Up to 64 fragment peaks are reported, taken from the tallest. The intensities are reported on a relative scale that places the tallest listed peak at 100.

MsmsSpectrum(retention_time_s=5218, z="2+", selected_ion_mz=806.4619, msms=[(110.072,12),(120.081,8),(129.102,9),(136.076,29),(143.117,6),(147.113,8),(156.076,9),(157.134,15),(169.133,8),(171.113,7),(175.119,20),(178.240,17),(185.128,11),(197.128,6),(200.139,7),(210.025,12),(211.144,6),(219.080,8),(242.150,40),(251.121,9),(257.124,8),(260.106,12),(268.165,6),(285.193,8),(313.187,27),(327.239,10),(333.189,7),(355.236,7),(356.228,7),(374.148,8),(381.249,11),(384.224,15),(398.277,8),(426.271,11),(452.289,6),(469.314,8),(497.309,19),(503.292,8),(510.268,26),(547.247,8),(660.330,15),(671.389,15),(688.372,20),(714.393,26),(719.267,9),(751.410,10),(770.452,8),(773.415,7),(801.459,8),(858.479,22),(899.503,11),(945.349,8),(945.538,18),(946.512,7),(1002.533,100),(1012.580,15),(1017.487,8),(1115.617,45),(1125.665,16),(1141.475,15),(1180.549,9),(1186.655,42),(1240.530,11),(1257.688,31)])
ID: AIGLAALGSGLGQGIASR
Conf.: 0.99
Mods: none
Calculated monoisotopic mass: 1610.9104 Da
Share of listed intensity explained: 50%
Cleavages seen: 12 of 17
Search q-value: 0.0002
Species: Moorella thermoacetica
Neutral mass: 1610.909 Da
Termini: one end was not made by the enzyme
Stretches of unproven order: A1-I2, G8-S9, G12-Q13, G14-I15, A16-S17
Fragment assignments: {"143.117": "int. IG-CO", "157.134": "a2", "171.113": "int. IG", "175.119": "y1", "185.128": "b2", "242.150": "b3", "313.187": "int. GLAA", "327.239": "a4", "333.189": "y3", "355.236": "b4", "398.277": "a5", "426.271": "b5", "469.314": "a6", "497.309": "b6", "503.292": "y5", "688.372": "y7", "801.459": "y8", "858.479": "y9", "1002.533": "y11", "1115.617": "y12", "1186.655": "y13", "1257.688": "y14"}

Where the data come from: The sample analysed here came from Moorella thermoacetica ATCC 39073. Sample details: strain: ATCC 39073. The peptides result from digestion with trypsin. Instrument and fragmentation method: Orbitrap Fusion Lumos, HCD.